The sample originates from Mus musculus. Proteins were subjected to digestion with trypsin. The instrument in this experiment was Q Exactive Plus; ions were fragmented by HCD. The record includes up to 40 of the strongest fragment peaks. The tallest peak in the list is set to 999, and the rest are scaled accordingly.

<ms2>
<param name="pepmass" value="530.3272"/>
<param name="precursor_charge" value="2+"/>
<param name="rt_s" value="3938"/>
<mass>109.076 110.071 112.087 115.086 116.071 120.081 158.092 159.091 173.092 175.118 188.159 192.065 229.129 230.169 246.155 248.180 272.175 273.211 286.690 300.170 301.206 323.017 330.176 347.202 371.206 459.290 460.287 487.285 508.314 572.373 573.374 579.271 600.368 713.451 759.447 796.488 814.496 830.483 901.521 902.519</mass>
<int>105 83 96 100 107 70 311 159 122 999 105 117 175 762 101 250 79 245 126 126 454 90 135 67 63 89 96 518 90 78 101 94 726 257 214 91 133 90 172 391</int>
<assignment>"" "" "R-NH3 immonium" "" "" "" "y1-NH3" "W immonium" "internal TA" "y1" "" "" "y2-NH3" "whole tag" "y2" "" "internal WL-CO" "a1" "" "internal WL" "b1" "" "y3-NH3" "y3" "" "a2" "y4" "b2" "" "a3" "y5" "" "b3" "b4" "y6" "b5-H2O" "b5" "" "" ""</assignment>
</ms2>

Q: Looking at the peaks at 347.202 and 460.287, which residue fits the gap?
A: The peaks are 113.085 apart, matching leucine or isoleucine (L/I) with residue mass 113.084.

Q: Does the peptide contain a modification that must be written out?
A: Yes, it has a TMT 6/10/11-plex tag on the N-terminus.

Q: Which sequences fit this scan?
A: [+229.1629]-AWLITAR, 0.99